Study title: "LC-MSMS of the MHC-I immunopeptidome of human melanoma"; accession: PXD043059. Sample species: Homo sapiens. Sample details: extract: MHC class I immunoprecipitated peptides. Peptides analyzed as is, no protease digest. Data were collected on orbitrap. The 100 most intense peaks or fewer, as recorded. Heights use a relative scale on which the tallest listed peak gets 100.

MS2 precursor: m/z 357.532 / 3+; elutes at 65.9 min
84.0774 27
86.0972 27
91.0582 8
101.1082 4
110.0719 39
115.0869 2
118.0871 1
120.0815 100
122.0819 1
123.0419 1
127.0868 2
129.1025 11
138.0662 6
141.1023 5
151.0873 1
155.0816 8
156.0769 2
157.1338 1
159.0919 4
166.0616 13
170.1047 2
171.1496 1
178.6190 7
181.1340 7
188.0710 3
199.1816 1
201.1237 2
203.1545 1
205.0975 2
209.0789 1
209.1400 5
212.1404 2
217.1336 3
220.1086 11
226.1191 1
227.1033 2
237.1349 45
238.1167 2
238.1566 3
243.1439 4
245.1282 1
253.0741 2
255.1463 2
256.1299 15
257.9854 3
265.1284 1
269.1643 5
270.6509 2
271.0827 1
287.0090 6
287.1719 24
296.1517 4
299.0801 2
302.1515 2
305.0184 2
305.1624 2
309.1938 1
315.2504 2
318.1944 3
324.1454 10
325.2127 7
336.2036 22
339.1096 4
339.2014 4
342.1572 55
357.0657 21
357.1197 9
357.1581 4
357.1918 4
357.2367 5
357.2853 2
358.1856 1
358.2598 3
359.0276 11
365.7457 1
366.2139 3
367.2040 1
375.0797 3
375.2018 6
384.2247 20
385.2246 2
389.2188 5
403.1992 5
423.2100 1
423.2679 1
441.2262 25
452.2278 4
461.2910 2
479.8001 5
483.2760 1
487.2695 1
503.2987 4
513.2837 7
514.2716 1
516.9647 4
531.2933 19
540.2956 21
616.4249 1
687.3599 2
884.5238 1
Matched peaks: 205.0975 y1, 342.1572 y2, 441.2262 y3, 540.2956 y4, 270.6509 y4++, 687.3599 y5, 287.1719 b3, 384.2247 b4, 531.2933 b5, 324.1454 y2-H2O, 212.1404 b2-H2O, 269.1643 b3-H2O, 366.2139 b4-H2O, 513.2837 b5-H2O, 514.2716 b5-NH3, 101.1082 a1, 503.2987 a5, 127.0868 internal GP-CO, 155.0816 internal GP, 209.1400 internal VH-CO, 217.1336 internal PF-CO, 237.1349 internal VH, 238.1167 internal TGP-H2O, 245.1282 internal PF, 256.1299 internal TGP, 302.1515 internal GPF, 336.2036 internal VVH, 403.1992 internal TGPF, 483.2760 internal FVVH, 110.0719 imm H, 120.0815 imm F, 159.0919 imm W, 385.2246 b4 13C
Peptide matches:
1. KTGPFVVHW [99%]
PTMs: none | Chemical formula: C53H75N13O11 | Explained intensity: 61% | Cleavages seen: 6 of 8 | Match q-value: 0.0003 | Protein match: DmX-like protein 1 (DMXL1, Q9Y485) | Protein positions: 386-394 | Taxon: Homo sapiens | Measured neutral mass: 1069.574 Da | Stretches of unproven order: K1-G3